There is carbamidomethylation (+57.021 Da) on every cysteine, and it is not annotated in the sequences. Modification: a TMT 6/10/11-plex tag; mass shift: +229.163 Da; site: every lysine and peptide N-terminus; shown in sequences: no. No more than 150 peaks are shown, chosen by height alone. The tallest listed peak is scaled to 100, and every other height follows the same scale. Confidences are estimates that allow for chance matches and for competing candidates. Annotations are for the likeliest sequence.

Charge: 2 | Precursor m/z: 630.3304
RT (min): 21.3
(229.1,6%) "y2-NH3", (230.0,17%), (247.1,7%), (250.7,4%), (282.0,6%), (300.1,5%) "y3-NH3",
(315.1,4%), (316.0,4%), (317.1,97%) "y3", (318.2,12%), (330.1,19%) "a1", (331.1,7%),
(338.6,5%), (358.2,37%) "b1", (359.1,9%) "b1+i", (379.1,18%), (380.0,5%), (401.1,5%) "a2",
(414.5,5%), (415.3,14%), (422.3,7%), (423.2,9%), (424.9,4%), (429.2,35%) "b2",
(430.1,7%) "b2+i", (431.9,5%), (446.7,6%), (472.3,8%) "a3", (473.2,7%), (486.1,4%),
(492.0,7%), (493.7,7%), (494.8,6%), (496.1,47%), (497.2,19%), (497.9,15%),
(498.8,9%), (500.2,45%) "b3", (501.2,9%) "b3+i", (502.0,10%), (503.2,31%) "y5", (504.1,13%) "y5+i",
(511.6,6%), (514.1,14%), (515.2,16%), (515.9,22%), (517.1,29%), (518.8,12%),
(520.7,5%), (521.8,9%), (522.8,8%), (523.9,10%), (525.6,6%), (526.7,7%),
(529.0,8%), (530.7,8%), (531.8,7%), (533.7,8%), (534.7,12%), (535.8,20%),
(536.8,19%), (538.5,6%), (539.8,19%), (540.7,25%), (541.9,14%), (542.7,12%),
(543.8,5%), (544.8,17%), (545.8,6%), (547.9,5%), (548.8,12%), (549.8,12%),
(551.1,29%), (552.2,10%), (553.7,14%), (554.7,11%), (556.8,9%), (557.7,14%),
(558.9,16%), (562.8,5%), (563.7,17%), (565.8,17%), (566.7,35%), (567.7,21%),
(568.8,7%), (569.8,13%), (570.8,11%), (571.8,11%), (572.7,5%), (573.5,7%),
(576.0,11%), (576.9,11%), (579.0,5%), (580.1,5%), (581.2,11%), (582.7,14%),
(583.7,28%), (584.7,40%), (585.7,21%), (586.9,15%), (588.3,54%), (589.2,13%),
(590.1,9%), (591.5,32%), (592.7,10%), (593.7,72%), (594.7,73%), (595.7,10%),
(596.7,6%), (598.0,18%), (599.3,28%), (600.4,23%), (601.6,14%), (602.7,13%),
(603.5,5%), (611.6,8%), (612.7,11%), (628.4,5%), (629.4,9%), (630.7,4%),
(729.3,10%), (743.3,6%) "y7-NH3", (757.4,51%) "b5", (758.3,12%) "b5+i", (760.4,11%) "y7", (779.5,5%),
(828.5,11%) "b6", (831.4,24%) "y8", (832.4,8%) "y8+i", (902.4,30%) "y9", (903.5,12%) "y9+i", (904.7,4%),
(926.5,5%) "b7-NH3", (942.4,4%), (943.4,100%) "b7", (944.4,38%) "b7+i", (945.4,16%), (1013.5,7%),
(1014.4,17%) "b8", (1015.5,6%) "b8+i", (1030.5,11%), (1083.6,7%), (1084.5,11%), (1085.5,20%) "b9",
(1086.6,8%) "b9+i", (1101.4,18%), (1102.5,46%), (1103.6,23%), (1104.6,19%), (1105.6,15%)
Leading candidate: QAAQEADAAR (almost certain, 99%)
PTMs: only the fixed ones
Calculated mass: 1258.6469 Da
Precursor mass error: -0.5 ppm
Observed mass: 1258.646 Da
Residues whose order the peaks leave open: Q4-E5

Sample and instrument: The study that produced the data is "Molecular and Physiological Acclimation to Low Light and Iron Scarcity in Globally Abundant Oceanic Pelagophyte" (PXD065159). Sampled organism(s): Pelagomonas calceolata. Recorded for this sample: strain: CCMP1756; material: cells; medium: Aquil synthetic seawater; mixed conditions: iron replete, deplete and resupply at high and low light, day and night, plus pooled reference; fraction: 4. Peptides were generated by digestion with trypsin. MS2 spectra: CID, acquired on LTQ Orbitrap Velos. Fragment tolerance: 0.5 m/z.